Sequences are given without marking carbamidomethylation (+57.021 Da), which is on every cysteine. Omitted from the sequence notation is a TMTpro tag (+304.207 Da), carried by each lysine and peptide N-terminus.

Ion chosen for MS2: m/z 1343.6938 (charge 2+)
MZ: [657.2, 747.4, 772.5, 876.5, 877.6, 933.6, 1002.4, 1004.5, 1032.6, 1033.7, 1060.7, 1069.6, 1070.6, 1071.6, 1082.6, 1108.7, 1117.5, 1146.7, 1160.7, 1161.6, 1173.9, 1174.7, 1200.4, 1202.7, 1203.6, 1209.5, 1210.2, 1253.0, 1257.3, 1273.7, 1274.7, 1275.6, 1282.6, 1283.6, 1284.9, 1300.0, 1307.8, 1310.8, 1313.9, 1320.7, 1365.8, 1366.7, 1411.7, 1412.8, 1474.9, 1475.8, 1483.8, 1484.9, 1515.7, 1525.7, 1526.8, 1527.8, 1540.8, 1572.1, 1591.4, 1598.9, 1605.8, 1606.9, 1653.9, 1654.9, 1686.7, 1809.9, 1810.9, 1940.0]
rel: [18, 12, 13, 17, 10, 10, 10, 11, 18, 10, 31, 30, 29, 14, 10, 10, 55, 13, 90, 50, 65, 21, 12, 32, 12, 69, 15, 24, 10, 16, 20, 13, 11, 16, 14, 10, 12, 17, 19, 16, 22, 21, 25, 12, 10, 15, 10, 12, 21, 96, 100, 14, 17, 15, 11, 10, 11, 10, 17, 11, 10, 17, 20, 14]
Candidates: unassigned

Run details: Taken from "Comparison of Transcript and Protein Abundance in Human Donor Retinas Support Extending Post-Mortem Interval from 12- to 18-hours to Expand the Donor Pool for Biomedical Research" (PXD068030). Sample: Homo sapiens. Peptides were generated by digestion with trypsin. Acquired on Orbitrap Eclipse with CID. Low-resolution MS/MS; allow 0.5 m/z on fragment masses.